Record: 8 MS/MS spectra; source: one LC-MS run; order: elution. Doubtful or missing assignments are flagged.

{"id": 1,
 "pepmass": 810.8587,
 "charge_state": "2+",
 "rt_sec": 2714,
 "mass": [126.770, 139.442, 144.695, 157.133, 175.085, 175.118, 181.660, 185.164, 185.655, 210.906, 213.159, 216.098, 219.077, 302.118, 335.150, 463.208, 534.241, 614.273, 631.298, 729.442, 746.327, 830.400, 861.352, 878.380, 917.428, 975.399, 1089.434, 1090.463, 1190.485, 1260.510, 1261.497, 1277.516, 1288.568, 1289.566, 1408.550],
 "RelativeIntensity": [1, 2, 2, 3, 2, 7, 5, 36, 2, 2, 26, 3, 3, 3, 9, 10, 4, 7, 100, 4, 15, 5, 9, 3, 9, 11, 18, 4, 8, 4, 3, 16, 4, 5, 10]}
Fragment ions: 175.118 is y1 +R, 335.150 is y2 +C[+57.0215], 463.208 is y4 +GA, 534.241 is y5 +A, 631.298 is y6 +P, 746.327 is y7 +D, 861.352 is y8 +D, 975.399 is y9 +N, 1089.434 is y10 +N, 1190.485 is y11 +T, 1277.516 is y12 +S, 1408.550 is y13 +M, 213.159 is b2 +IV, 614.273 is y6-NH3, 185.164 is a2, 216.098 is internal-TN
Sequences that fit:
  IVMSTNNDDPAGAC[+57.0215]R (99%)
Mods: carbamidomethylation on C14
Order not fixed by the main ion series: I1-V2, G12-A13

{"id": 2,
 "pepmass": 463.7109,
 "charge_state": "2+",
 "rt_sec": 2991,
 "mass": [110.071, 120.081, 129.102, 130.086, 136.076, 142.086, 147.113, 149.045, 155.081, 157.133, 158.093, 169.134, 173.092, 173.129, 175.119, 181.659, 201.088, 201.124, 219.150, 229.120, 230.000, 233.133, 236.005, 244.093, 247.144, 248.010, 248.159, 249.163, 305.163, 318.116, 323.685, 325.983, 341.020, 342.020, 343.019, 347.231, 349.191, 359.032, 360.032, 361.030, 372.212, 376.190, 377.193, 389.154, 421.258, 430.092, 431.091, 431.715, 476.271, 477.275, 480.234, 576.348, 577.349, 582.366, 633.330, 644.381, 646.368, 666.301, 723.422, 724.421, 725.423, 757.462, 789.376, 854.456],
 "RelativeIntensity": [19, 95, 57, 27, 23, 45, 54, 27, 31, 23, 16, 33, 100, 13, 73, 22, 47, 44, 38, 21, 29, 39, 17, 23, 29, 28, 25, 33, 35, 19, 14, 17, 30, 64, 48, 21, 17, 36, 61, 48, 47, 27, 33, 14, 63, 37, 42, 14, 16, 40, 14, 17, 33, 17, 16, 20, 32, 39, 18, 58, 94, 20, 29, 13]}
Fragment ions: 147.113 is y1 +K, 349.191 is y3 +AM, 480.234 is y4 +M, 666.301 is y6 +AD, 129.102 is y1-H2O, 130.086 is y1-NH3, 233.133 is a2, 431.715 is precursor-CH4SO^2
Sequences that fit:
  M[+15.9949]LADMAMK (75%)

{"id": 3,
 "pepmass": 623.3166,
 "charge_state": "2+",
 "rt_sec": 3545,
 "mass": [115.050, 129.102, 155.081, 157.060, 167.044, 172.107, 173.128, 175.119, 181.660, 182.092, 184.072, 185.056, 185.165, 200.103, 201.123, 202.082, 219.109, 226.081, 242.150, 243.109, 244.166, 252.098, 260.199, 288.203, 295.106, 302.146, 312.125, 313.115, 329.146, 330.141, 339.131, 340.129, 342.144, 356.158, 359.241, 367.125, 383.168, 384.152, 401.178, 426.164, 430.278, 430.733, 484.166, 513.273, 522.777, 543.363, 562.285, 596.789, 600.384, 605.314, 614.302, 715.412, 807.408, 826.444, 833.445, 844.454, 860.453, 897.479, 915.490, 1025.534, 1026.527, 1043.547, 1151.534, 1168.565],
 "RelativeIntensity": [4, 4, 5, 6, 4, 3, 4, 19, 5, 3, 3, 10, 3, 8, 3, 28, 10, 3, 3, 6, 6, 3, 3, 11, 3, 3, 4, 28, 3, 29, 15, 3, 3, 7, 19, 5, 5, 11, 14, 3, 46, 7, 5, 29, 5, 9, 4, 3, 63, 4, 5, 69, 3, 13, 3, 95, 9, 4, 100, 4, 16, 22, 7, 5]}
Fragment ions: 175.119 is y1 +R, 288.203 is y2 +L, 359.241 is y3 +A, 356.158 is b4, 252.098 is b3-NH3, 339.131 is b4-NH3, 614.302 is precursor-NH3^2
Sequences that fit:
  NPGSASTSSPALR via the M+1 peak (25%)

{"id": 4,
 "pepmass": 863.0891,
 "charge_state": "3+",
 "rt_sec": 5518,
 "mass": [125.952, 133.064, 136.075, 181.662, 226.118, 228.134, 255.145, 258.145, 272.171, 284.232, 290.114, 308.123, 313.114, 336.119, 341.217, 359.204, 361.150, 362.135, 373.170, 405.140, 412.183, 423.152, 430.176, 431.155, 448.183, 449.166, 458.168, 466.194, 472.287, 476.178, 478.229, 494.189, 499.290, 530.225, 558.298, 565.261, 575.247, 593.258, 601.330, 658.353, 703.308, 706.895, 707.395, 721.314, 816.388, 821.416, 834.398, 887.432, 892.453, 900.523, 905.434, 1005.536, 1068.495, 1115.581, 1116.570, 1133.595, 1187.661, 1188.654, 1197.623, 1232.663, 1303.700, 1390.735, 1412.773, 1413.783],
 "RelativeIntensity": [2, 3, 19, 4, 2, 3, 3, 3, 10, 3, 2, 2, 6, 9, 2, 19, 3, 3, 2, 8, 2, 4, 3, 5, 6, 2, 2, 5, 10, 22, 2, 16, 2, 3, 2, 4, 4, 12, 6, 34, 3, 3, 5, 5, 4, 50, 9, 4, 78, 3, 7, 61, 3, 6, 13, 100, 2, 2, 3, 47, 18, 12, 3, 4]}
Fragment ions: 272.171 is y2 +PR, 499.290 is b6, 255.145 is y2-NH3
Sequences that fit:
  GALGSLEDLSVWVASC[+57.0215]QQRC[+57.0215]PPR via the M+1 peak (50%)

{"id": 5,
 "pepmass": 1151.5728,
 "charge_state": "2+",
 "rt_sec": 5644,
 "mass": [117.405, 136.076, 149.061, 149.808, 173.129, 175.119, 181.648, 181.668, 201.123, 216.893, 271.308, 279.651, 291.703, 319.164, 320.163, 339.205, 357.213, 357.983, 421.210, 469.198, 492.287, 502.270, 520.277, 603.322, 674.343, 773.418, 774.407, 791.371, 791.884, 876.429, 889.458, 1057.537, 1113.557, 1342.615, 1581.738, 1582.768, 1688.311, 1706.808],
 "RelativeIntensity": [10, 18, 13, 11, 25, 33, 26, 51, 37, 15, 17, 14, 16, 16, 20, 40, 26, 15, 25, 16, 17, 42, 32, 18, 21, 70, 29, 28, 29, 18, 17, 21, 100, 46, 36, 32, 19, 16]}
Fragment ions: 175.119 is y1 +R, 674.343 is y6, 773.418 is y7 +V, 1113.557 is y11, 1342.615 is y14 +GGD, 1581.738 is y17 +PAA, 791.371 is y17^2, 201.123 is b2 +SL, 357.213 is b4 +VG, 520.277 is b5 +Y, 339.205 is b4-H2O, 502.270 is b5-H2O, 173.129 is a2, 320.163 is internal-VGY, 421.210 is internal-GYVT, 136.076 is imm Y
Sequences that fit:
  SLVGYVTPAAGGDGPADVGVDLDR via the M+1 peak (90%)
Mods: none
Order not fixed by the main ion series: S1-L2, V3-G4, V6-T7, P8-A10, G11-D13, G14-D17, G19-D23

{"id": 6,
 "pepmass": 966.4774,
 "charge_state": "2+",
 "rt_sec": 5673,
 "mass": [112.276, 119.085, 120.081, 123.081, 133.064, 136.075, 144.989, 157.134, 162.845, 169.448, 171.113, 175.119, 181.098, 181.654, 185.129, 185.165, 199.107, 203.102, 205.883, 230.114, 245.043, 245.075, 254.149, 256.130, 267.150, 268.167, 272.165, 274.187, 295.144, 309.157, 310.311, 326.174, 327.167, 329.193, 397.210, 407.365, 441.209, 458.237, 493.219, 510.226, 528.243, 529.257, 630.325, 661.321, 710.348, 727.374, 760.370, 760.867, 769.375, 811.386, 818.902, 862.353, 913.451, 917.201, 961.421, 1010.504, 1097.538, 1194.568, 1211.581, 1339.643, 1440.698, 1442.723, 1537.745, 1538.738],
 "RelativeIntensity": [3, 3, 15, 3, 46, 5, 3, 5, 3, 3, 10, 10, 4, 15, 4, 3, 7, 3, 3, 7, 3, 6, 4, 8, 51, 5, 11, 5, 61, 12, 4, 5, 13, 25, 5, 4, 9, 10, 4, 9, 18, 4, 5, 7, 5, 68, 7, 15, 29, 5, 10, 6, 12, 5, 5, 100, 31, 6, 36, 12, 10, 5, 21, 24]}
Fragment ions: 175.119 is y1 +R, 329.193 is y3 +GP, 458.237 is y4 +E, 630.325 is y6 +TA, 727.374 is y7 +P, 913.451 is y8 +W, 1010.504 is y9 +P, 1097.538 is y10 +S, 1211.581 is y11 +N, 1339.643 is y12 +Q, 1440.698 is y13 +T, 1537.745 is y14 +P, 769.375 is y14^2, 818.902 is y15^2 +V, 295.144 is b2 +FF, 441.209 is y4-NH3, 710.348 is y7-NH3, 1194.568 is y11-NH3, 661.321 is y12-H2O^2, 760.370 is y14-H2O^2, 760.867 is y14-NH3^2, 267.150 is a2, 171.113 is internal-PT-CO, 181.098 is internal-PT-H2O, 199.107 is internal-PT, 230.114 is internal-TQ, 309.157 is internal-PTQ-H2O, 327.167 is internal-PTQ, 528.243 is internal-PTQNS, 120.081 is imm F, 1538.738 is y14 isotope
Sequences that fit:
  FFVPTQNSPWPTAEGPR via the M+1 peak (99%)
Mods: none
Order not fixed by the main ion series: T12-A13, G15-P16

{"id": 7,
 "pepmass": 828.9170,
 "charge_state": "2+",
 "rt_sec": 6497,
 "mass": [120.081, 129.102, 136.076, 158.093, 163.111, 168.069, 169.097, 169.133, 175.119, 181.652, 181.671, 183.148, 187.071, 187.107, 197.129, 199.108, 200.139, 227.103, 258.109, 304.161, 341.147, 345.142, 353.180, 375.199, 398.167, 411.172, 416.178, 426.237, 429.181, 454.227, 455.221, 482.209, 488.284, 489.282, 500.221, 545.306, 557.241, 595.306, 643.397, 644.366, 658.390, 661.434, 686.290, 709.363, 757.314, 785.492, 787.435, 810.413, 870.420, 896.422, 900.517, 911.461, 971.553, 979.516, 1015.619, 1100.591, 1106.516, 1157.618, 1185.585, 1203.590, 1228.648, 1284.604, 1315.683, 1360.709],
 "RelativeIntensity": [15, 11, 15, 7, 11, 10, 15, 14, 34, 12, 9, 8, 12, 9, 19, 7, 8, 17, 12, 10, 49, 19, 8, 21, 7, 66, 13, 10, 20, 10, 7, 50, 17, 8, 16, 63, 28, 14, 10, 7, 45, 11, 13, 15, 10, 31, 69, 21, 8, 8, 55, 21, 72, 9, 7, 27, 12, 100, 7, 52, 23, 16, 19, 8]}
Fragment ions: 175.119 is y1 +R, 304.161 is y2 +E, 375.199 is y3 +A, 488.284 is y4 +L, 545.306 is y5 +G, 658.390 is y6 +L, 787.435 is y7 +E, 900.517 is y8 +L, 971.553 is y9 +A, 1100.591 is y10 +E, 1157.618 is y11 +G, 1228.648 is y12 +A, 1315.683 is y13 +S, 429.181 is b4, 500.221 is b5 +A, 557.241 is b6 +G, 686.290 is b7 +E, 757.314 is b8 +A, 158.093 is y1-NH3, 411.172 is b4-H2O, 482.209 is b5-H2O, 169.097 is internal-VS-H2O, 187.071 is internal-GE, 187.107 is internal-VS, 258.109 is internal-AGE, 345.142 is internal-SAGE
Sequences that fit:
  C[+39.9949]VVSAGEALELGLAER (70%)

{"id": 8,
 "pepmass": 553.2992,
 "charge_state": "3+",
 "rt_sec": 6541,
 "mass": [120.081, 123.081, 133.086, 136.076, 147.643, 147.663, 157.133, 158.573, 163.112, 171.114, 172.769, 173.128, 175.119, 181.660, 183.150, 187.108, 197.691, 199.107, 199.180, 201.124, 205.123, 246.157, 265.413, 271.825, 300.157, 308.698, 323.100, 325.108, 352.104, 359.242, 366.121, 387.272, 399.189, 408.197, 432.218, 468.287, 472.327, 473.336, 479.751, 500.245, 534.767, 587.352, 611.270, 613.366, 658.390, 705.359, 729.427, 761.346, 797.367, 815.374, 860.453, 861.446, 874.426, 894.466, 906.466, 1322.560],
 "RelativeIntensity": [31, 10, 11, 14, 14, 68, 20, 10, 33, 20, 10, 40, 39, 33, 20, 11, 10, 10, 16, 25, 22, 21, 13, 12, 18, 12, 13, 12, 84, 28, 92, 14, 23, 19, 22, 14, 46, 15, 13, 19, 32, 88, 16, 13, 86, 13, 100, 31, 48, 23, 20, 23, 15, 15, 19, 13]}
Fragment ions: 175.119 is y1 +R, 246.157 is y2 +A, 359.242 is y3 +I, 472.327 is y4 +I, 587.352 is y5 +D, 658.390 is y6 +A, 729.427 is y7 +A, 199.107 is b2 +TP, 815.374 is b8, 611.270 is b6-H2O, 797.367 is b8-H2O, 171.114 is a2, 300.157 is a3
Sequences that fit:
  TPEETAVSIAADIIAR via the M+1 peak (99%)
Mods: none
Order not fixed by the main ion series: T1-P2, E3-S8

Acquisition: Origin (species): Mycobacterium tuberculosis H37Rv. Peptides were produced with trypsin as the protease. Spectra from Orbitrap Eclipse.